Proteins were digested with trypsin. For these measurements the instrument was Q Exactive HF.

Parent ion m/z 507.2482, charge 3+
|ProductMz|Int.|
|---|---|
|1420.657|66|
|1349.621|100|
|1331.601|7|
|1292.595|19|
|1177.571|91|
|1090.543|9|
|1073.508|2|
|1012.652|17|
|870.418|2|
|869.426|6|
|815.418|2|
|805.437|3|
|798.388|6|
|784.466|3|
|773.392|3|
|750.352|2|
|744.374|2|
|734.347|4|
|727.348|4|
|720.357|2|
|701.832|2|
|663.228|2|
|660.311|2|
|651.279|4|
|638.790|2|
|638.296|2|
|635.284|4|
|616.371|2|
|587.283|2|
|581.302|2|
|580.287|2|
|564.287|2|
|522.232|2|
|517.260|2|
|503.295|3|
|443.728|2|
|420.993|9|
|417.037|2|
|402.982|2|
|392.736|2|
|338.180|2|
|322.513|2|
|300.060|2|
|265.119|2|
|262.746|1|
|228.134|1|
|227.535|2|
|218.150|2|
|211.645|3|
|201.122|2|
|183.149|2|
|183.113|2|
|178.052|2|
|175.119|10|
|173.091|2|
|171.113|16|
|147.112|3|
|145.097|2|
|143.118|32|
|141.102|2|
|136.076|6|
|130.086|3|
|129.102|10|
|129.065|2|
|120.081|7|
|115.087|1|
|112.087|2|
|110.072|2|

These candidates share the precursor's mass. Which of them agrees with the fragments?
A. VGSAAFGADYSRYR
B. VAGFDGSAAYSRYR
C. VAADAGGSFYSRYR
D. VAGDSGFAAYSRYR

D = VAGDSGFAAYSRYR. Compare the matched b and y ions: 4 for A, 10 for B, 6 for C and 13 for D.

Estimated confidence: almost certain, 99%
Labelled peaks:
y1 175.12
y2 338.18
y5 744.37
y6 815.42
y7^2 443.73
y8^2 517.26
y9 1090.54
y10 1177.57
y11 1292.60
y12 1349.62
y13 1420.66
b2 171.11
b3 228.13
y4-NH3 564.29
y5-NH3 727.35
y6-NH3 798.39
y7-NH3 869.43
y9-NH3 1073.51
y10-H2O^2 580.29
y11-NH3^2 638.30
y12-H2O 1331.60
y13-H2O^2 701.83
a2 143.12
int AG 129.07
immonium R-NH3 112.09
immonium F 120.08
immonium Y 136.08